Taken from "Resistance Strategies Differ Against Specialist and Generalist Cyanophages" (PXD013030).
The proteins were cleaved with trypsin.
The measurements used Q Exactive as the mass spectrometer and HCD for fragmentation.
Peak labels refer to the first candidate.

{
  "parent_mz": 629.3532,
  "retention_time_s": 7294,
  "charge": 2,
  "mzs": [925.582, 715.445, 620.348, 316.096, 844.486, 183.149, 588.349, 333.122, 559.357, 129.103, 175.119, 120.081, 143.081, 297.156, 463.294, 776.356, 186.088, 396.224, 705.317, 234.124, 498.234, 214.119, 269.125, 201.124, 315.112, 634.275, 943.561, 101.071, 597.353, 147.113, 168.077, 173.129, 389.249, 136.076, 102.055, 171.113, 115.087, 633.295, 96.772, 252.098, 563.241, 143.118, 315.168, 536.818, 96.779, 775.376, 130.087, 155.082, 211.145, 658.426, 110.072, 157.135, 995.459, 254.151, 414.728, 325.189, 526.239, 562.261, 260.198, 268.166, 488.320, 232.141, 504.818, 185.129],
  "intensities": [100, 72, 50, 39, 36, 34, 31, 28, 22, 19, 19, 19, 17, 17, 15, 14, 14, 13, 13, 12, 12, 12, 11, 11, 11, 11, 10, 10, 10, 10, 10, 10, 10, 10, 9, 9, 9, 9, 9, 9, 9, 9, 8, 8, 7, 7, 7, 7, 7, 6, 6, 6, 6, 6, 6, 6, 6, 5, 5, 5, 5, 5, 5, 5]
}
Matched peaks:
  175.119 y1
  389.249 y3
  488.320 y4
  559.357 y5
  658.426 y6
  715.445 y7
  925.582 y9
  463.294 y9²⁺
  536.818 y10²⁺
  186.088 b2
  333.122 b3
  168.077 b2-H2O
  269.125 b3-CH4SO
  315.112 b3-H2O
  316.096 b3-NH3
  526.239 b5-NH3
  101.071 a1
  597.353 prec-CH4SO²⁺
  620.348 prec-H2O²⁺
  143.118 internal IG-CO
  171.113 internal IG
  173.129 internal VT-CO
  183.149 internal PI-CO
  201.124 internal VT
  211.145 internal PI
  268.166 internal PIG
Best hit: QGM[Oxidation]PIGVAVTLR
Probability: 99%
Modifications: oxidation on M3; Elemental formula: C54H96N16O16S; Calculated mass: 1256.6911 Da; Measured neutral mass: 1256.692 Da; Stretches of unproven order: Q1-G2, P4-I5, T10-L11